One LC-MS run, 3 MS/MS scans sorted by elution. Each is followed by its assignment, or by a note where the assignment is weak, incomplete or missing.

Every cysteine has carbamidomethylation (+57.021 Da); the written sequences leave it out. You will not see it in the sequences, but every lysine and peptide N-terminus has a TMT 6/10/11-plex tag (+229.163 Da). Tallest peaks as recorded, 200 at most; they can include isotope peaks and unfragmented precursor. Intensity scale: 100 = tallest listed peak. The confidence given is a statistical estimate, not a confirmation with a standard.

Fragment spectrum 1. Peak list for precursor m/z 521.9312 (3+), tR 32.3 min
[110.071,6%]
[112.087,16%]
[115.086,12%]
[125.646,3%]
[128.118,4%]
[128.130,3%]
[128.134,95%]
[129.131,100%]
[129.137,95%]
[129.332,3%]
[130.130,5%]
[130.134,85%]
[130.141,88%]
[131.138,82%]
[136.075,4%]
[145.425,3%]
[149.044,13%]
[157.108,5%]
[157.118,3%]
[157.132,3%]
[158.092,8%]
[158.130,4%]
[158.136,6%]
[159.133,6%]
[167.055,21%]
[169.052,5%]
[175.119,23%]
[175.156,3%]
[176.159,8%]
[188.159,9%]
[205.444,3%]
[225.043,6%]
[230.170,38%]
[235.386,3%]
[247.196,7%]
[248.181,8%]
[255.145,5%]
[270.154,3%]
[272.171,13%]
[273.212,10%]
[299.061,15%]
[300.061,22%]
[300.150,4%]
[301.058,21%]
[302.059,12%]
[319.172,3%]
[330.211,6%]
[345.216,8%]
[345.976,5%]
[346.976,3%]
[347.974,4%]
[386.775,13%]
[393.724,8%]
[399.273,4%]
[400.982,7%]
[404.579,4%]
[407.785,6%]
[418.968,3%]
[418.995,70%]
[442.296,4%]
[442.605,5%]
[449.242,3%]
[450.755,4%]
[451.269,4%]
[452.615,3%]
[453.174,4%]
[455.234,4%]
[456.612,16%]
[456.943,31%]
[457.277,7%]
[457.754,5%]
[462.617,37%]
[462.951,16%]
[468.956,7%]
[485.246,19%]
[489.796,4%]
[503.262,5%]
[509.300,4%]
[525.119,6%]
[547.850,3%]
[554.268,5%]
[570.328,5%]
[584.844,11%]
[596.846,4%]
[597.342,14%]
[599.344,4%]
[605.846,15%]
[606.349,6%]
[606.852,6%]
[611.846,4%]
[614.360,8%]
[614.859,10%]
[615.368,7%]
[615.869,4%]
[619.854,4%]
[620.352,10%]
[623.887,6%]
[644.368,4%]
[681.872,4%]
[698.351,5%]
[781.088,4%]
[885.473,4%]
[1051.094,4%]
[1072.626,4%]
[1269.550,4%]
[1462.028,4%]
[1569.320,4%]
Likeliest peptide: no confident match
Precursor neutral mass: 1562.772 Da

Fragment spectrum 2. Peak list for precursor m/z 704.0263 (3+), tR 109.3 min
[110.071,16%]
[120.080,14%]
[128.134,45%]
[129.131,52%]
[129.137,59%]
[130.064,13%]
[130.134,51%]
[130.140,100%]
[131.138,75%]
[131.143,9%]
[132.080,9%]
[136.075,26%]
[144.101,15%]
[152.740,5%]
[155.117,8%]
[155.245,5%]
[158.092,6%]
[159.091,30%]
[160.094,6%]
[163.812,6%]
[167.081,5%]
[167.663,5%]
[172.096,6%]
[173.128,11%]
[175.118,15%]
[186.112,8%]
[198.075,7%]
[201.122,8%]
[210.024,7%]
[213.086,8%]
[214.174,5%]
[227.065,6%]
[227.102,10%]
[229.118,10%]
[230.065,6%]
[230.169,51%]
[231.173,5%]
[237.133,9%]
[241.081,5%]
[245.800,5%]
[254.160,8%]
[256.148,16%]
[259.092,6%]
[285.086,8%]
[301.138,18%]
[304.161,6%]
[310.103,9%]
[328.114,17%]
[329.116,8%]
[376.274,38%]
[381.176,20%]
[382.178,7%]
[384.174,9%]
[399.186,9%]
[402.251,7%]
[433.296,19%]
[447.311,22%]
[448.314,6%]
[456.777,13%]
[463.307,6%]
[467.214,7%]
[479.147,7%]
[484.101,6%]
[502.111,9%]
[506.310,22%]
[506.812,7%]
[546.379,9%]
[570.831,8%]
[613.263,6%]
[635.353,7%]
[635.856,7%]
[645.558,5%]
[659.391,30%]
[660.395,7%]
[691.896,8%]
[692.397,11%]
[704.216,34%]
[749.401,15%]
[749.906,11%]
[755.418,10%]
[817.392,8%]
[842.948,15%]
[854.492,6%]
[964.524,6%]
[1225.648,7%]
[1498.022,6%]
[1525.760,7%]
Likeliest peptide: no reliable match
Precursor neutral mass: 2109.057 Da

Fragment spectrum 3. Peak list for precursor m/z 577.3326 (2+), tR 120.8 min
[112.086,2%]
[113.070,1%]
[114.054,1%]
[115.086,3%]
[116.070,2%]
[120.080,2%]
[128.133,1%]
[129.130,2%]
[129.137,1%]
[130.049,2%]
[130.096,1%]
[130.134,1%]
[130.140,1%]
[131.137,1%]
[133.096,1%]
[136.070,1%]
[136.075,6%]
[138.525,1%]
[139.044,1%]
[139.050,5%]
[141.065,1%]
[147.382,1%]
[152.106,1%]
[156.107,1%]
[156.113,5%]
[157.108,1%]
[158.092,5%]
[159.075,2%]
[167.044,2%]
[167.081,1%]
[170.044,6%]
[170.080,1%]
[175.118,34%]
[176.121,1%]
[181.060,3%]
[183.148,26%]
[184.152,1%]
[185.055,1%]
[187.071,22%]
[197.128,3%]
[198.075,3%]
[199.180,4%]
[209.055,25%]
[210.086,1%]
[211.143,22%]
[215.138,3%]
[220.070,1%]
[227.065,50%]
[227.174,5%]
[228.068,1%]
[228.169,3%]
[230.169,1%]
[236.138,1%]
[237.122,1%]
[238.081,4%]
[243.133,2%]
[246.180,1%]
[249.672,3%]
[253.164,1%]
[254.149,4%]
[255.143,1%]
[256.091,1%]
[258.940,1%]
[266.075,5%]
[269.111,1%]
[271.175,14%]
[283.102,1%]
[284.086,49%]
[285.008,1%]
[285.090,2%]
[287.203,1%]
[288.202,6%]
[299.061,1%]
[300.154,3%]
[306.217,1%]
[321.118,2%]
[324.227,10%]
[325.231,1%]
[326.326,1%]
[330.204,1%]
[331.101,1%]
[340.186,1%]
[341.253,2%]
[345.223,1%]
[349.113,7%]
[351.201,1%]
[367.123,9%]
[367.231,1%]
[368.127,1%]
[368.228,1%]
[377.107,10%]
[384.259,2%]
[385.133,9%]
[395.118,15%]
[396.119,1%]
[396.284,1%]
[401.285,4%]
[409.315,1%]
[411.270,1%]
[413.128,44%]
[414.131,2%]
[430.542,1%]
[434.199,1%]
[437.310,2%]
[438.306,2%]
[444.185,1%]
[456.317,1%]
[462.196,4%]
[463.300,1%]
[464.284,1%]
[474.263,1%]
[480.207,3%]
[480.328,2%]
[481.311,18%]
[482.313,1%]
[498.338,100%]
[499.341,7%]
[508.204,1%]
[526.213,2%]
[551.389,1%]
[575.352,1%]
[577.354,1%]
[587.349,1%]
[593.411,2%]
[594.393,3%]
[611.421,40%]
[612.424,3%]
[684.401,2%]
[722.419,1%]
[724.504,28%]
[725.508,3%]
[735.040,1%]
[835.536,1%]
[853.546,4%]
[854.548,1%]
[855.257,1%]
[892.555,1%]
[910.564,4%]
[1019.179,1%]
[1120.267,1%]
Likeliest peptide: unknown
Precursor neutral mass: 1152.651 Da

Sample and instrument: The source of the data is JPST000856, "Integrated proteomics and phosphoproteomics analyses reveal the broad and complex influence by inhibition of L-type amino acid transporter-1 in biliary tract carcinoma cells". Species: Homo sapiens. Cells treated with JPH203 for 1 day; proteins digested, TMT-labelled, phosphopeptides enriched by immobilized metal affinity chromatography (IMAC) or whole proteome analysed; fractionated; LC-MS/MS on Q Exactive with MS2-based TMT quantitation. Sample conditions: strain: KKU-213; material: biliary tract cancer cells; extract: whole proteome. For digestion, trypsin was used. Instrument | Q Exactive.